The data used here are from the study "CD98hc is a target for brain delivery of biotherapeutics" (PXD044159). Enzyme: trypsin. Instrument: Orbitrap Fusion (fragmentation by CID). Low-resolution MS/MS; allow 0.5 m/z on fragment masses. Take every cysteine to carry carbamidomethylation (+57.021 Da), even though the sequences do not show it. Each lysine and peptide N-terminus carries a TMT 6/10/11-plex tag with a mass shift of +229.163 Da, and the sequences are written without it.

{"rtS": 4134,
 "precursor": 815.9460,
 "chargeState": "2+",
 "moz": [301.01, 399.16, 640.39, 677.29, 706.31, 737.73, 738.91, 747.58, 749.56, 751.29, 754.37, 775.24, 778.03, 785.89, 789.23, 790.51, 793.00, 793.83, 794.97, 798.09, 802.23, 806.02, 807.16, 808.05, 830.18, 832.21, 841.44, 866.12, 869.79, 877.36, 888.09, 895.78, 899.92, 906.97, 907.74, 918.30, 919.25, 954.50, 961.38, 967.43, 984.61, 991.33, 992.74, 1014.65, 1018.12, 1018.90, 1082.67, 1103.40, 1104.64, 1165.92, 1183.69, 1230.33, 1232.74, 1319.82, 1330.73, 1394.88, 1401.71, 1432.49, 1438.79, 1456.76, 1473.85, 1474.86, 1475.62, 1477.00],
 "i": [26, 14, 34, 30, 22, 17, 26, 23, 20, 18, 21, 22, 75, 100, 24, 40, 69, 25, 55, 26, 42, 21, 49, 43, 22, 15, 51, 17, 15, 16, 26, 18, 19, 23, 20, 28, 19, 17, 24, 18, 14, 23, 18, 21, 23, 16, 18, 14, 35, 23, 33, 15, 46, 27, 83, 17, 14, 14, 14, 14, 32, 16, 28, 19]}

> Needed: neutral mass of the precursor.
1629.877 Da, which is the difference m/z − 1.00728 multiplied by 2.

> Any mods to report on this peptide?
No, none.

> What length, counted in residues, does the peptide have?
Residues: 12.

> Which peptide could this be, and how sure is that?
AFTQLSNLQSHR (99%)

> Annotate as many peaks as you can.
399.16 [y3], 640.39 [y5], 677.29 [b4], 754.37 [y6], 790.51 [b5], 807.16 [prec-H2O²⁺], 841.44 [y7], 954.50 [y8], 1082.67 [y9], 1104.64 [b8], 1183.69 [y10], 1232.74 [b9], 1319.82 [b10], 1330.73 [y11], 1438.79 [b11-H2O], 1456.76 [b11]

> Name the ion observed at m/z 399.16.
m/z 399.16: y3, the last 3 residues (SHR), charge 1+.